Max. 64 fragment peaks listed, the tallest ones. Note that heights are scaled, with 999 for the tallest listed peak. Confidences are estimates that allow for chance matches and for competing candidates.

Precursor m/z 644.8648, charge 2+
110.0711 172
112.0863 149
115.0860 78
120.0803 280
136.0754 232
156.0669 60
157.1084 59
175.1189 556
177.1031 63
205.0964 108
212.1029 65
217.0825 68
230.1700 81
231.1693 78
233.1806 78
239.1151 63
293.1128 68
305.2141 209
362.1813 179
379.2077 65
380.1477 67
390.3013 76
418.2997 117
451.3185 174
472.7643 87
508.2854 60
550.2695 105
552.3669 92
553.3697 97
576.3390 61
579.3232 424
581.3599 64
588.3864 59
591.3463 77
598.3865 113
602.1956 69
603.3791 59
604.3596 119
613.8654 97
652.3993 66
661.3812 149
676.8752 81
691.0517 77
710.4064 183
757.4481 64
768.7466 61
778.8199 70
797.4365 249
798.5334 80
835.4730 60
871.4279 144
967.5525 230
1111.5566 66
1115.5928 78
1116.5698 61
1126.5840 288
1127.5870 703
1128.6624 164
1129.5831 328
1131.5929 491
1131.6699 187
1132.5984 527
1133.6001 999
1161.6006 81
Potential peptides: {"(tmtpro)-LYESLGFR": "confident"}
Chemical formula: C54[13C]7H94N12[15N]2O16 | Theoretical neutral mass: 1287.7148 Da | Bond coverage: 7 of 7 | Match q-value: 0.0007 | Order not shown by the fragments: none
Assigned peaks:
* 175.12 = y1
* 379.21 = y3
* 579.32 = y5
* 871.43 = y7
* 418.30 = b1
* 581.36 = b2
* 710.41 = b3
* 797.44 = b4
* 967.55 = b6
* 157.11 = y1-H2O
* 362.18 = y3-NH3
* 390.30 = a1
* 553.37 = a2
* 380.15 = internal-YES
* 112.09 = Imm-R-NH3
* 120.08 = Imm-F
* 136.08 = Imm-Y
* 305.21 = intact tag

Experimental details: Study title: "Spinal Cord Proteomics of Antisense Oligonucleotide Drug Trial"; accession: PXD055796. The origin of the sample is Homo sapiens. Sample details: run type: fraction series; material: spinal cord tissue; extract: high-pH reversed-phase peptide fraction; fraction: 06. Digestion enzyme: trypsin. Fragmentation was carried out by HCD, with Orbitrap Astral as the instrument.